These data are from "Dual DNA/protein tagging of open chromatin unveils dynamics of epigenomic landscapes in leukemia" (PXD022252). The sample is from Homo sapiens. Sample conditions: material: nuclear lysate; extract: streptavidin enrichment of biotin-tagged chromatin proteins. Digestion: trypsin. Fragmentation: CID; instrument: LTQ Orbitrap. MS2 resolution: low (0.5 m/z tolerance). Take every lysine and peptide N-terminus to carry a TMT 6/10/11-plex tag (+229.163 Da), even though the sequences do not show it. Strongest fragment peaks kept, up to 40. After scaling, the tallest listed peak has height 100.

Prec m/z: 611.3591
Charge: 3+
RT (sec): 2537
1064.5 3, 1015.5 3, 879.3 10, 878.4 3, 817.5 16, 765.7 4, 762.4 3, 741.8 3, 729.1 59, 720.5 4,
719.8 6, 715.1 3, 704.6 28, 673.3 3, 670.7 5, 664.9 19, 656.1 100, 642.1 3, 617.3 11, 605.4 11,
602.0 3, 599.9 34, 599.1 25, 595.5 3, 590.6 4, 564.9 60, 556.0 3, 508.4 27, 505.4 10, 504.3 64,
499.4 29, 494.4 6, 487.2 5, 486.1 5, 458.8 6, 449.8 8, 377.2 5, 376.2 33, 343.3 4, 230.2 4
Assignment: YHVGETVLSLQK (99%)
Elemental formula: C78[13C]8H140N18[15N]2O23
Calculated mass: 1831.0609 Da
Precursor mass error: -3.0 ppm
Backbone bonds with an ion: 5 of 11
Protein: Splicing factor 3B subunit 3 (SF3B3, Q15393)
Position in protein: 1095-1106
Precursor neutral mass: 1831.055 Da
Marked peaks:
376.2 y1
504.3 y2
617.3 y3
704.6 y4
817.5 y5
1015.5 b7
508.4 b7^2+
564.9 b8^2+
664.9 b10^2+
729.1 b11^2+
487.2 y2-NH3
499.4 b7-H2O^2+
599.1 b9-H2O^2+
656.1 b10-H2O^2+
449.8 b6-H2O^2+ or y6-H2O^2+
605.4 precursor-H2O^3+
377.2 y1 13C
505.4 y2 13C